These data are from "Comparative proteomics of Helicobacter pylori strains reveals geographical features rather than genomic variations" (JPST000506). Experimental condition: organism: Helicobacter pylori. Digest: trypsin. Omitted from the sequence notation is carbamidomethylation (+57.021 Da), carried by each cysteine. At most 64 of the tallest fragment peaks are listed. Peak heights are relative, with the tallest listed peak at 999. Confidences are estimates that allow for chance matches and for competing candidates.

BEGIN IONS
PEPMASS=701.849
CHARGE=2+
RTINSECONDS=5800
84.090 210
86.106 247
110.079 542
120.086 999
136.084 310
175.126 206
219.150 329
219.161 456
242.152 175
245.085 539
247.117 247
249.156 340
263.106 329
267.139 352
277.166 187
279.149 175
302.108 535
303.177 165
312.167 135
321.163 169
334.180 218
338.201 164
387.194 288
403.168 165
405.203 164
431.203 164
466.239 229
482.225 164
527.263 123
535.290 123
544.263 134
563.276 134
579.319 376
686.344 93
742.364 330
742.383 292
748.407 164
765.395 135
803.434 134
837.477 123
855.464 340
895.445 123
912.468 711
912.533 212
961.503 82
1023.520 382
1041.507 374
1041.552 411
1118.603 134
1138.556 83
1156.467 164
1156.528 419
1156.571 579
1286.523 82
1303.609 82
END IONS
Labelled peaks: y1 +R at 175.126, y3 +QY at 466.239, y4 +L at 579.319, y5 +Y at 742.383, y6 +I at 855.464, y7 +G at 912.468, y8 +E at 1041.552, y9 +D at 1156.571, y10 +F at 1303.609, y2-17 at 321.163, y7-17 at 895.445, y8-18 at 1023.520, y9-18 at 1138.556, a2 at 219.150, a3 at 334.180
Peptide candidates: {"VFDEGIYLQYR": "50%", "VFDEGLYLQYR": "50%"}